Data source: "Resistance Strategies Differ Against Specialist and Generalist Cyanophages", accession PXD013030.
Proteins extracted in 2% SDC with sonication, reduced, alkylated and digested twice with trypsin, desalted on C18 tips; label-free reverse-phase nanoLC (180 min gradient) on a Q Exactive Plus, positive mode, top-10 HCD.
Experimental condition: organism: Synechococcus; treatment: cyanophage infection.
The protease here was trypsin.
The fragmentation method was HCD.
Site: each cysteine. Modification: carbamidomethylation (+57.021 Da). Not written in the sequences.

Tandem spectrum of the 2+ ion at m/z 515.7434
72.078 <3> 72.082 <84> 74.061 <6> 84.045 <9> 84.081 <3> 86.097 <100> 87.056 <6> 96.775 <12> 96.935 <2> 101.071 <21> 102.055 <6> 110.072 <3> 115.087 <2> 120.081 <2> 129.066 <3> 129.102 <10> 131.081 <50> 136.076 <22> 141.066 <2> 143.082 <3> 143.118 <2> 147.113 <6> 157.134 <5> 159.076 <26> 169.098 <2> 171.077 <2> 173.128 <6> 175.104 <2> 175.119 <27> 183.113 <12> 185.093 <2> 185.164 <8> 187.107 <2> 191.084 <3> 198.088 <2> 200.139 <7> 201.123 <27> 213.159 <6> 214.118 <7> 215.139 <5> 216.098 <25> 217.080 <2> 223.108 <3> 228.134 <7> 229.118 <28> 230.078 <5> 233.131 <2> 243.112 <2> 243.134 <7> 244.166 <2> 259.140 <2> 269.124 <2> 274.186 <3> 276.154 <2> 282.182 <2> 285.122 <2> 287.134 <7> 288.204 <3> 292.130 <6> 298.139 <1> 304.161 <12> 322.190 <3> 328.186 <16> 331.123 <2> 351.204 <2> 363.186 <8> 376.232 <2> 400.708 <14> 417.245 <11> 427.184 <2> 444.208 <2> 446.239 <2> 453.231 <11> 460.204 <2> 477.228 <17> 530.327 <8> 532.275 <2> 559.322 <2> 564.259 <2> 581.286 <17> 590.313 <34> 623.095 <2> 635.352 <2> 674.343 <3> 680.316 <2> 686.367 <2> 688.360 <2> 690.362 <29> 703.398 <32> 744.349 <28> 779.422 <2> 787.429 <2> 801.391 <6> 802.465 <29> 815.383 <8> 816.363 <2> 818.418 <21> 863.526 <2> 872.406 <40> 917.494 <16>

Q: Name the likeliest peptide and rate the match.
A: SAGAYQMFR [secure, 99%]

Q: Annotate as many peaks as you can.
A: a2 131.081, y7 872.406, y5 744.349, y1 175.119, b2 159.076, b3 216.098, imm. Y 136.076, imm. Q 101.071, y4 581.286, y3 453.231, imm. Q-NH3 84.045, y6 815.383, b4 287.134, GAY internal 292.130, y2 322.190, y4-NH3 564.259, a4 259.140, imm. F 120.081, b3-H2O 198.088, b4-H2O 269.124, b2-H2O 141.066